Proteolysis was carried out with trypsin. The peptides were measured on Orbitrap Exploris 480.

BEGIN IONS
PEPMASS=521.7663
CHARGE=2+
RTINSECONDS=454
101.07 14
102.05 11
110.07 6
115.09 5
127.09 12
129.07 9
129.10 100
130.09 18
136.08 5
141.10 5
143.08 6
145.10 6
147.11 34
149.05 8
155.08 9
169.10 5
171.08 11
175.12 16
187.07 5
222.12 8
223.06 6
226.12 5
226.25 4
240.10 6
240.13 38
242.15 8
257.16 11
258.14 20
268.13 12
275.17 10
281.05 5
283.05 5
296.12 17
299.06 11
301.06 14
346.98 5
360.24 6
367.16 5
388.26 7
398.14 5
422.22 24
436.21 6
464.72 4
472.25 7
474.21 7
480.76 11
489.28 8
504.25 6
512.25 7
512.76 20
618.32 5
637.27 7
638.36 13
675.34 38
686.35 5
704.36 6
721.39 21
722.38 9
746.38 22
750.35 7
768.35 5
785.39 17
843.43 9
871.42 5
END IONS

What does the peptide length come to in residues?
It has 8 residues.

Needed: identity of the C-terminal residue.
K = lysine.

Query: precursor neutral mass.
With 1.00728 as the proton mass, (m/z − 1.00728) × 2 = 1041.518 Da.

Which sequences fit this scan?
EKM[Oxidation]SYLQK
Chance of being right: 99%

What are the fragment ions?
101.07	imm(Q)
102.05	a1
129.10	y1-H2O
130.09	y1-NH3
136.08	imm(Y)
147.11	y1
240.13	b2-H2O
257.16	y2-H2O
258.14	b2
275.17	y2
388.26	y3
398.14	internal M[Oxidation]SY
512.76	precursor-H2O++
637.27	b5-H2O
638.36	y5
704.36	b6-CH4SO
721.39	y6-CH4SO
750.35	b6-H2O
768.35	b6
785.39	y6

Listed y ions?
y1, y2, y3, y5 and y6.